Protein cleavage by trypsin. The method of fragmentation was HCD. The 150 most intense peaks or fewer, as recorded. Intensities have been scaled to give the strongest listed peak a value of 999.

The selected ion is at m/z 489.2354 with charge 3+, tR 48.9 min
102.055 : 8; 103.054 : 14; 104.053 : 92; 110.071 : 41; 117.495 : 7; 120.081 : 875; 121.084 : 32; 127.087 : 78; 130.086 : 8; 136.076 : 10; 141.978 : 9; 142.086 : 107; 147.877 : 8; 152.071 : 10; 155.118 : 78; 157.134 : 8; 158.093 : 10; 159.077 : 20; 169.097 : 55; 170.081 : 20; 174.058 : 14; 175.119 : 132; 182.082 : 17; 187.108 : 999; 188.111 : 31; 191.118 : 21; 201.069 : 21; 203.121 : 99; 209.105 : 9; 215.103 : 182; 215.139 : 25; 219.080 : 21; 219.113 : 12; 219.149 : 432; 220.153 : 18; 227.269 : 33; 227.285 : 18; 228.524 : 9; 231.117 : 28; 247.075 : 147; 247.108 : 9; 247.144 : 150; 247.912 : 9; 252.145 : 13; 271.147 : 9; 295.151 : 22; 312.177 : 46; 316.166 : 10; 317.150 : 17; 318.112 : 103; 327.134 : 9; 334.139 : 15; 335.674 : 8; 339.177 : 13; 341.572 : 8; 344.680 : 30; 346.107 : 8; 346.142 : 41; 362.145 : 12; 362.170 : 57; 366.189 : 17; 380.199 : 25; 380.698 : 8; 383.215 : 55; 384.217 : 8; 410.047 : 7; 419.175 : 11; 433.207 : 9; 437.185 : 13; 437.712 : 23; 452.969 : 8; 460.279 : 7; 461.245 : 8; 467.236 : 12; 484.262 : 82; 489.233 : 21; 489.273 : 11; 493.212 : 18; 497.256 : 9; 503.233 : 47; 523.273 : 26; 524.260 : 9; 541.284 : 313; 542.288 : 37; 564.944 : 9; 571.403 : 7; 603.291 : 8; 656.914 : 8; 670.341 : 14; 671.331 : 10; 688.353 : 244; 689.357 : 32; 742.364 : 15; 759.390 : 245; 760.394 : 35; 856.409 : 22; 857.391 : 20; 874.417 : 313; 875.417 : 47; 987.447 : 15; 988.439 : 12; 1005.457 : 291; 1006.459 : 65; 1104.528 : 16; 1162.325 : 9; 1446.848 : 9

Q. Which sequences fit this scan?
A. DVFVMDAFGTAHR (firm, 99%)

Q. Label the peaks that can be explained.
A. 104.053 [imm(M)], 110.071 [imm(H)], 120.081 [imm(F)], 121.084 [imm(F) 13C], 158.093 [y1-NH3], 159.077 [GT internal], 175.119 [y1], 187.108 [a2], 188.111 [a2 13C], 191.118 [AF-CO internal], 203.121 [VM-CO internal], 209.105 [AH internal], 215.103 [b2], 219.080 [MD-CO internal], 219.113 [AF internal], 219.149 [VF-CO internal], 220.153 [VF-CO internal 13C], 231.117 [VM internal], 247.075 [MD internal], 247.144 [VF internal], 271.147 [y5²⁺], 295.151 [y2-NH3], 312.177 [y2], 318.112 [MDA internal], 334.139 [DAF internal], 335.674 [y6-H2O²⁺], 344.680 [y6²⁺], 346.142 [VMD internal], 362.170 [b3], 366.189 [y3-NH3], 380.199 [y7²⁺], 380.698 [y7²⁺ 13C], 383.215 [y3], 384.217 [y3 13C], 437.712 [y8²⁺], 467.236 [y4-NH3], 484.262 [y4], 489.233 [p³⁺], 493.212 [FVMD internal], 503.233 [y9²⁺], 523.273 [y5-H2O], 524.260 [y5-NH3], 541.284 [y5], 542.288 [y5 13C], 670.341 [y6-H2O], 671.331 [y6-NH3], 688.353 [y6], 689.357 [y6 13C], 742.364 [y7-NH3], 759.390 [y7], 760.394 [y7 13C], 856.409 [y8-H2O], 857.391 [y8-NH3], 874.417 [y8], 875.417 [y8 13C], 987.447 [y9-H2O], 1005.457 [y9], 1006.459 [y9 13C], 1104.528 [y10]

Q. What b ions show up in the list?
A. b2 and b3.

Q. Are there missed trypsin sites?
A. None present.

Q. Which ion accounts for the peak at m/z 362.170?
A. The ion observed at m/z 362.170 is b3. It represents the first 3 residues (DVF), charge 1+.